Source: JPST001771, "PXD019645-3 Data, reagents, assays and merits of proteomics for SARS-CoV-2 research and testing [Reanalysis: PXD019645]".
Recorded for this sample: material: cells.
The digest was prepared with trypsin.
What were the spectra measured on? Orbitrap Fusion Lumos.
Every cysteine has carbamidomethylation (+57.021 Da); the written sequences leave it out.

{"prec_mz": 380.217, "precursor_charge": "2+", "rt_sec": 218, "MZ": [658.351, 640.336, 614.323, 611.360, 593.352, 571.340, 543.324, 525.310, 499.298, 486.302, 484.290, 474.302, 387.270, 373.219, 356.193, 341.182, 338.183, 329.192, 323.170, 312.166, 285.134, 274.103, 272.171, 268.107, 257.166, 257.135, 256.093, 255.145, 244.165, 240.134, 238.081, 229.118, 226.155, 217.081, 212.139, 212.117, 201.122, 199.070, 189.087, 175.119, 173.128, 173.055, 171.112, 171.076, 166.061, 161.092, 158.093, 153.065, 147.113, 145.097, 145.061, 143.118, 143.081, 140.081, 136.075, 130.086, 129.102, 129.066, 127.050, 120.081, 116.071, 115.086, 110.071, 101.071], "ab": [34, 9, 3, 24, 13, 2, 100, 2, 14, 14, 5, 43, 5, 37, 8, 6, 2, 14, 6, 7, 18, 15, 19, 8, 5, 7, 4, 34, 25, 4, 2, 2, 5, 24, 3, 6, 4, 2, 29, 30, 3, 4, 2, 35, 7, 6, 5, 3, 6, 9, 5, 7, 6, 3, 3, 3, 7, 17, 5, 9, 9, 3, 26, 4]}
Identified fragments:
175.119 → y1
272.171 → y2
373.219 → y3
486.302 → y4
543.324 → y5
158.093 → y1-NH3
255.145 → y2-NH3
356.193 → y3-NH3
525.310 → y5-H2O
640.336 → y6-NH3
199.070 → b2-NH3
256.093 → b3-NH3
Proposed sequence: TNGITPR via the M+1 peak [90%]
Calculated monoisotopic mass: 757.4083 Da; Bond coverage: 5 of 6; Precursor neutral mass: 758.419 Da (M+1 peak)